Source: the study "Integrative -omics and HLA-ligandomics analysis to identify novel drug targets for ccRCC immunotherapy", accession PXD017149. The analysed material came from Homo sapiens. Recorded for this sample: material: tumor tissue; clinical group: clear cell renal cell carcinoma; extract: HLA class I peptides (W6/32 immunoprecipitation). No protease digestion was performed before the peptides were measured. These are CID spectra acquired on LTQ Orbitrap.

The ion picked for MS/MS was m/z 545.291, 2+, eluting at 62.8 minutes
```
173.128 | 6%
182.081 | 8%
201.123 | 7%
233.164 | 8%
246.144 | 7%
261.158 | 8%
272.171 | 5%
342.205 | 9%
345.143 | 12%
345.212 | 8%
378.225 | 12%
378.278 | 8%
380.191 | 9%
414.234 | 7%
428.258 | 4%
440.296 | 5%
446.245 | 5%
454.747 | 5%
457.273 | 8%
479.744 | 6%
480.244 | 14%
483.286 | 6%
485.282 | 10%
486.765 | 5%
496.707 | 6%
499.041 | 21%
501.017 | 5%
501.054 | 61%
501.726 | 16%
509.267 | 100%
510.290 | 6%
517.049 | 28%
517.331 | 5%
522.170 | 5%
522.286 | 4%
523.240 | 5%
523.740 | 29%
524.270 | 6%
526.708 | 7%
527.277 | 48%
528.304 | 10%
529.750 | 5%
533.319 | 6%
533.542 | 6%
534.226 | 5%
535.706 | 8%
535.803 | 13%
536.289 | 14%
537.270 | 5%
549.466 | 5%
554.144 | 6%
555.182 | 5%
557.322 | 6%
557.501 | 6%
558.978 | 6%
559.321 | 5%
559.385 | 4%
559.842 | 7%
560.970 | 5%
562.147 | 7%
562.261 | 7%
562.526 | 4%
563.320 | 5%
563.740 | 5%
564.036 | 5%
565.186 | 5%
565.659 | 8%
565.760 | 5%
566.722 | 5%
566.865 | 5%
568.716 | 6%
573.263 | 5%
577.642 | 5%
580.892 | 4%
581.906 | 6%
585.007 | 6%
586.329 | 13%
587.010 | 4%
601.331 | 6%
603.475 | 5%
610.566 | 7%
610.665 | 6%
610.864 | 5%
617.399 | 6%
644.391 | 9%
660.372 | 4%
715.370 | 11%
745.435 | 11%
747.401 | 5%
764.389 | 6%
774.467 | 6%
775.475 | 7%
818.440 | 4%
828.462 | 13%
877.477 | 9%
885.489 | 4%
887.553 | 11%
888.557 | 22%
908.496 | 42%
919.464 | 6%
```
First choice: AVIRGFTYY (high, 90%)
Molecular formula: C53H76N12O13
Theoretical neutral mass: 1088.5655 Da
Intensity explained: 12%
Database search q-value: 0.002
Species: Homo sapiens
Residues whose order the peaks leave open: A1-V2, I3-R4, G5-F6
Peak assignments:
b8: 908.50
parent-H2O²⁺: 536.29
y2: 345.14
b7: 745.44
b6: 644.39
y1: 182.08
y7: 919.46
b8²⁺: 454.75
b4: 440.30
Likely co-fragmented peptide: FLIETGPRGV [z=2] - b2 261.16, y4 428.26, y5 485.28, y6 586.33, y7 715.37